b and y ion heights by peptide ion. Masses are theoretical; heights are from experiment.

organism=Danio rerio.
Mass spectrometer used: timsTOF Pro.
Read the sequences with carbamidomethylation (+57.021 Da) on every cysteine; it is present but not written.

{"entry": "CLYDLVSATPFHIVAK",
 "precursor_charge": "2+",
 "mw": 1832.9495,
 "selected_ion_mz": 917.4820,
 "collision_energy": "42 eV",
 "data": [[218.150,19,"y2"],[274.122,54,"b2"],[317.218,33,"y3"],[430.302,53,"y4"],[437.185,100,"b3"],[552.212,67,"b4"],[567.361,27,"y5"],[665.296,31,"b5"],[714.430,5,"y6"],[764.365,5,"b6"],[811.482,22,"y7"],[851.397,25,"b7"],[912.530,49,"y8"],[922.434,14,"b8"],[983.567,7,"y9"],[1023.482,16,"b9"],[1070.599,24,"y10"],[1169.668,25,"y11"],[1282.752,11,"y12"],[1560.842,5,"y14"]]}

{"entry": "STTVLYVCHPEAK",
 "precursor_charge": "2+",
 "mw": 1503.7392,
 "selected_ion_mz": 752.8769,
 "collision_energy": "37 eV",
 "data": [[290.135,16,"b3"],[347.193,43,"y3"],[389.203,45,"b4"],[444.245,100,"y4"],[502.287,24,"b5"],[581.304,24,"y5"],[665.350,11,"b6"],[741.335,20,"y6"],[764.419,40,"b7"],[840.403,9,"y7"],[1003.467,15,"y8"],[1061.508,24,"b9"],[1116.551,20,"y9"],[1215.619,29,"y10"]]}

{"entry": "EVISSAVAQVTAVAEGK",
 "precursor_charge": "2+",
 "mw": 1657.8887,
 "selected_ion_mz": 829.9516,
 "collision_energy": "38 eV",
 "data": [[229.118,66,"b2"],[333.177,90,"y3"],[342.202,48,"b3"],[404.214,90,"y4"],[429.234,24,"b4"],[503.282,12,"y5"],[516.266,45,"b5"],[574.320,34,"y6"],[587.304,100,"b6"],[675.367,68,"y7"],[686.372,32,"b7"],[757.409,50,"b8"],[774.436,29,"y8"],[885.468,11,"b9"],[902.494,13,"y9"],[973.531,41,"y10"],[984.536,16,"b10"],[1072.600,71,"y11"],[1085.584,57,"b11"],[1143.637,51,"y12"],[1230.669,12,"y13"],[1317.701,13,"y14"]]}

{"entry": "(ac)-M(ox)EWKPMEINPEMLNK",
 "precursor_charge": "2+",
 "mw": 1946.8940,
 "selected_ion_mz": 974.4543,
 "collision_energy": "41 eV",
 "data": [[190.053,25,"b1"],[261.156,58,"y2"],[319.096,47,"b2"],[374.240,61,"y3"],[505.175,100,"b3"],[505.280,64,"y4"],[633.270,27,"b4"],[634.323,65,"y5"],[731.376,99,"y6"],[845.419,36,"y7"],[861.363,58,"b6"],[958.503,11,"y8"],[1087.545,24,"y9"],[1103.490,22,"b8"],[1217.533,11,"b9"],[1218.586,10,"y10"],[1315.638,23,"y11"],[1443.628,11,"b11"]]}